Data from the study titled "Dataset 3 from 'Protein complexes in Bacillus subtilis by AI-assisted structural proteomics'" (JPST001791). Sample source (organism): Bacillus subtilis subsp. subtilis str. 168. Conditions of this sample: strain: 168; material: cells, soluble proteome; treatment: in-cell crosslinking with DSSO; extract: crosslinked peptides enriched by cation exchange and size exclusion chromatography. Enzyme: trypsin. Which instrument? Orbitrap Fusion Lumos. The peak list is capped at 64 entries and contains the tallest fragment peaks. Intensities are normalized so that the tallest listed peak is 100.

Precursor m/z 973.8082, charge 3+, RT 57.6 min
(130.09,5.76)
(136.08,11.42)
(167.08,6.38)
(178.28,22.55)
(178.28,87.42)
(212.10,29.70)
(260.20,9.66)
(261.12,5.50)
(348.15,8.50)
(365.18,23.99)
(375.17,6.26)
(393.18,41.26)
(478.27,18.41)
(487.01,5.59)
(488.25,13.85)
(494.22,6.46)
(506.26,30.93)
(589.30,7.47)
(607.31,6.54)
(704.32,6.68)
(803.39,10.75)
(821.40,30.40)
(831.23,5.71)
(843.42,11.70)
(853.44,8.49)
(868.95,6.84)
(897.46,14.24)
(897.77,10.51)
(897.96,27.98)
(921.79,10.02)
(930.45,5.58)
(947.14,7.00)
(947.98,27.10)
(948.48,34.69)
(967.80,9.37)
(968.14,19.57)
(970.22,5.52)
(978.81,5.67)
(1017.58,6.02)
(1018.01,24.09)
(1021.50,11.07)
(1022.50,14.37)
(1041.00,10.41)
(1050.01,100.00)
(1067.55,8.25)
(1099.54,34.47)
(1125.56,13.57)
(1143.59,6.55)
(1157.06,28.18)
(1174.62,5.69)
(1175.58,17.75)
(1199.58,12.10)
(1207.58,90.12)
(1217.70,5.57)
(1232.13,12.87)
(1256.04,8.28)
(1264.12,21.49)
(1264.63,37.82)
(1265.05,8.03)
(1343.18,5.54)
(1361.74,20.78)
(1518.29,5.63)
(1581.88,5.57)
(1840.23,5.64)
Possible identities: {"GTAYITDVGM(ox)TGPYDGILGM(ox)DRETIIK": 0.90}
PTMs: oxidation on M10 and oxidation on M20
Intensity explained: 73%
Bonds covered: 11 of 26
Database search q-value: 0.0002
Protein match: 2',3'-cyclic-nucleotide 2'-phosphodiesterase (ymdB, O31775)
Protein's organism: Bacillus subtilis
Measured neutral mass: 2918.403 Da
Order not shown by the fragments: G1-Y4, P13-D15, G16-I25, I26-K27
Peak identities: 260.20 [y2] | 1361.74 [y12] | 868.95 [y15²⁺] | 897.46 [y16²⁺] | 947.98 [y17²⁺] | 1021.50 [y18²⁺] | 1050.01 [y19²⁺] | 1099.54 [y20²⁺] | 1157.06 [y21²⁺] | 1207.58 [y22²⁺] | 1264.12 [y23²⁺] | 393.18 [b4] | 506.26 [b5] | 607.31 [b6] | 821.40 [b8] | 130.09 [y1-NH3] | 1174.62 [y10-NH3] | 1018.01 [y19-CH4SO²⁺] | 1041.00 [y19-H2O²⁺] | 1067.55 [y20-CH4SO²⁺] | 1175.58 [y22-CH4SO²⁺] | 1232.13 [y23-CH4SO²⁺] | 212.10 [b3-H2O] | 375.17 [b4-H2O] | 488.25 [b5-H2O] | 589.30 [b6-H2O] | 704.32 [b7-H2O] | 803.39 [b8-H2O] | 365.18 [a4] | 478.27 [a5] | 967.80 [precursor-H2O³⁺] | 968.14 [precursor-NH3³⁺] | 261.12 [int PY] | 136.08 [imm. Y] | 897.96 [y16²⁺ 13C] | 948.48 [y17²⁺ 13C] | 1264.63 [y23²⁺ 13C]